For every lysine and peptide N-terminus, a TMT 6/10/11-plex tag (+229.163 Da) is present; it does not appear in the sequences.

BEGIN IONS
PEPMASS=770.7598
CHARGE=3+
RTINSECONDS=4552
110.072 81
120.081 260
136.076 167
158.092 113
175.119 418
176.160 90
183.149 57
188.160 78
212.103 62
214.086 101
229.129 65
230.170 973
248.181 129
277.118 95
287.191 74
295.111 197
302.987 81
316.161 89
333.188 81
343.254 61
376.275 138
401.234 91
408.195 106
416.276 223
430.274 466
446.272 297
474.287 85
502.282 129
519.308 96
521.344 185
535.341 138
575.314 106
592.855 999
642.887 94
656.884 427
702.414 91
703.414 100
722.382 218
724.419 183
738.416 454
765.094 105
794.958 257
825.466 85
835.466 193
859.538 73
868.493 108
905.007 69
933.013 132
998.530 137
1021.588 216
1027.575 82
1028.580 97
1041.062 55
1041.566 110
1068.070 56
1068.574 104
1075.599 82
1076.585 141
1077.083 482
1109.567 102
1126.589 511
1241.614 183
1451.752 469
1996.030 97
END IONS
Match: GNTKPIDQYIFELSAR
Probability: 99%
Could also be: none in contention
Elemental formula: C99[13C]8H170N24[15N]2O30; Precursor error: -9.1 ppm; Matched intensity: 68%; Cleavages seen: 13 of 15; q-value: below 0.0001; Precursor neutral mass: 2309.258 Da; Order not fixed by the main ion series: P5-I6, S14-A15
Explained peaks:
F immonium 120.08
Y immonium 136.08
y(1)-NH3 158.09
y(1) 175.12
y(2)-NH3 229.13
tag ion 230.17
internal FE 277.12
b(1) 287.19
y(3)-NH3 316.16
y(3) 333.19
b(2) 401.23
b(4)(2+) 430.27
y(4) 446.27
a(3) 474.29
b(3) 502.28
b(6)(2+) 535.34
y(5) 575.31
b(7)(2+) 592.86
b(8)(2+) 656.88
y(6) 722.38
b(9)(2+) 738.42
p-NH3(3+) 765.09
b(10)(2+) 794.96
y(7) 835.47
b(4) 859.54
b(11)(2+) 868.49
y(13)(2+) 905.01
b(12)(2+) 933.01
y(8) 998.53
y(9)-NH3 1109.57
y(9) 1126.59
y(10) 1241.61
y(12) 1451.75

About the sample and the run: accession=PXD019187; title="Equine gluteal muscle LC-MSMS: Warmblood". The origin of the sample is Equus caballus. Experimental condition: strain: Warmblood; material: gluteus medius muscle; mixed groups: myofibrillar myopathy and control horses in one TMT10 set; extract: RIPA buffer protein extract, tryptic peptides. Protein cleavage by trypsin. Acquisition was done on Q Exactive HF.